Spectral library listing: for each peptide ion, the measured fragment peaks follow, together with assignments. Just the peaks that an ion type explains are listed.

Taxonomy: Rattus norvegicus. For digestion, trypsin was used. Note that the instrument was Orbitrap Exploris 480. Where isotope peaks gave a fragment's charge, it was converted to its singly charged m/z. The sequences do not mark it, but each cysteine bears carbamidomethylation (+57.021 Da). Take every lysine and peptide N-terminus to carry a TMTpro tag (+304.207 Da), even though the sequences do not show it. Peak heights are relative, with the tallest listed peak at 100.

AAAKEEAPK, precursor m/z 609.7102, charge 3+
(305.213,21.8) cleaved tag
(348.255,11.5) a1
(376.250,18.8) b1
(447.287,10.7) b2
(451.318,14.7) y1
(518.324,9.2) b3
(540.337,10.5) b5(2+)
(548.371,69.3) y2
(619.407,17.7) y3
(877.490,10.1) y5
(1208.708,30.5) b6
(1279.746,26.0) b7
(1827.108,100.0) precursor
ID confidence: 99%